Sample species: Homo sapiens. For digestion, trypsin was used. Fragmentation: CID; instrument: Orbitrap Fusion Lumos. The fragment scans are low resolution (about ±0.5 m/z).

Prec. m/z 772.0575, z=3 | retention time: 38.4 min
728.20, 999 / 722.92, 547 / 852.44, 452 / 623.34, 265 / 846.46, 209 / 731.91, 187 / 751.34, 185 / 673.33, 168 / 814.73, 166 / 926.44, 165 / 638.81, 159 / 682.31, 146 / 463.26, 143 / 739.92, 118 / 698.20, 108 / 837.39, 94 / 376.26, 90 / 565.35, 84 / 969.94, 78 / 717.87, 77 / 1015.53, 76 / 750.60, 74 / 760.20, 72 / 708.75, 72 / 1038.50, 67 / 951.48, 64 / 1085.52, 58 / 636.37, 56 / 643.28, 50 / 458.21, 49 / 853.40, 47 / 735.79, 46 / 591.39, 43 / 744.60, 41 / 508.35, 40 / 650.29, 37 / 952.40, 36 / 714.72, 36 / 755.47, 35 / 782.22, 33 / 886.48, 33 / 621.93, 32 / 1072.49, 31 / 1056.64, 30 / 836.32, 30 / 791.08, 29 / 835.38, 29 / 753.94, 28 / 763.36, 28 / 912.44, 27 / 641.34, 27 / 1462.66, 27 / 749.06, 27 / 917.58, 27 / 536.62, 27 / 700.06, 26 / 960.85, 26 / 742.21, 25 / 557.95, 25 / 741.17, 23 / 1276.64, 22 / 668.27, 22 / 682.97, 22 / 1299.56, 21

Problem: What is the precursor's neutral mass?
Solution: 2313.151 Da = 3 × (m/z − 1.00728).

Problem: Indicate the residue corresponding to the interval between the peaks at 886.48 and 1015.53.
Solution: They sit 129.05 apart, and that matches glutamate (E) (residue mass 129.04).

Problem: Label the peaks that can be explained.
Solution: 376.26 = y1; 463.26 = y2; 623.34 = y3; 751.34 = y4; 852.44 = y5; 951.48 = y6; 1038.50 = y7; 621.93 = y9²⁺; 1299.56 = y10; 650.29 = y10²⁺; 636.37 = b4; 886.48 = b6; 1015.53 = b7; 508.35 = b7²⁺; 1072.49 = b8; 565.35 = b9²⁺; 1276.64 = b10; 638.81 = b10²⁺; 682.31 = b11²⁺; 1462.66 = b12; 731.91 = b12²⁺; 846.46 = b14²⁺; 926.44 = b15²⁺; 969.94 = b16²⁺; 835.38 = y5-NH3; 641.34 = y10-H2O²⁺; 673.33 = b11-H2O²⁺; 722.92 = b12-H2O²⁺; 837.39 = b14-H2O²⁺; 853.40 = y5 M+1; 952.40 = y6 M+1

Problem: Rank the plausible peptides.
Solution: [TMT6plex]-GHVLSYEGGM[Oxidation]SVTQC[Carbamidomethyl]SK[TMT6plex] [very high]

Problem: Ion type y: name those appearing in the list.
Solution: y1, y2, y3, y4, y5, y6, y7, y9 and y10.

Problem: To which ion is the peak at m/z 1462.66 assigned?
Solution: Ion b12 is the peak at m/z 1462.66: the first 12 residues (GHVLSYEGGMSV), charge 1+.

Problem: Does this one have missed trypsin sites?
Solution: There are none.

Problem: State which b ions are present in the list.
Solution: b4, b6, b7, b8, b9, b10, b11, b12, b14, b15 and b16.